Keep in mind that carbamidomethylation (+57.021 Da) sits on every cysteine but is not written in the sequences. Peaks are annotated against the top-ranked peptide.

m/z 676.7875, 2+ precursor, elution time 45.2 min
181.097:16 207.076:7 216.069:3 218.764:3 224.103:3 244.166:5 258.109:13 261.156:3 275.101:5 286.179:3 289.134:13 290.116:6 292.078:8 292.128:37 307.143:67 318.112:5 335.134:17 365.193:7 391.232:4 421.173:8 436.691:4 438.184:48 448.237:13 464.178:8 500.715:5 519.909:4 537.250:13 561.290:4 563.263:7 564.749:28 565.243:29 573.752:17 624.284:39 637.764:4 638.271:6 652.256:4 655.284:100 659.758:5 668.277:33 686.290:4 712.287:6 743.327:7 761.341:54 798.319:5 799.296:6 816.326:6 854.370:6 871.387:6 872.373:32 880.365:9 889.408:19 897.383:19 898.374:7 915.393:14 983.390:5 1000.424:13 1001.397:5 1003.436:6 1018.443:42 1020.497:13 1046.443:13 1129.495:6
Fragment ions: [(207.076, "b1"), (258.109, "internal QE"), (289.134, "y2-H2O"), (290.116, "y2-NH3"), (292.078, "internal MC"), (307.143, "y2"), (335.134, "b2"), (436.691, "y7-NH3++"), (438.184, "y3"), (464.178, "b3"), (500.715, "y8-H2O++"), (537.250, "y4"), (564.749, "y9-H2O++"), (565.243, "y9-NH3++"), (573.752, "y9++"), (624.284, "y5"), (668.277, "precursor-NH3++"), (743.327, "y6-H2O"), (761.341, "y6"), (798.319, "b6-H2O"), (799.296, "b6-NH3"), (816.326, "b6"), (871.387, "y7-H2O"), (872.373, "y7-NH3"), (889.408, "y7"), (897.383, "b7-H2O"), (898.374, "b7-NH3"), (915.393, "b7"), (1000.424, "y8-H2O"), (1018.443, "y8"), (1046.443, "b8")]
Peptide: [+43.0058]-YQEQHSVMCK (prob. 99%)
Chemical formula: C55H85N17O19S2 | Theoretical neutral mass: 1351.5649 Da | Explained intensity: 66% | Backbone bonds with an ion: 8 of 9 | From protein: Peroxisomal biogenesis factor 19 (PEX19, P40855) | Residues: 218-227 | Precursor neutral mass: 1351.560 Da | Residues the ladder does not order: C9-K10

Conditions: Organism(s): Homo sapiens. Sample conditions: run type: fraction series; material: cell lysate tryptic digest; method: 2D SCX-RP UHPLC-MS/MS, long gradients; fraction: SCX 20 mM salt step. Cleavage enzyme: trypsin. The experiment used HCD for fragmentation.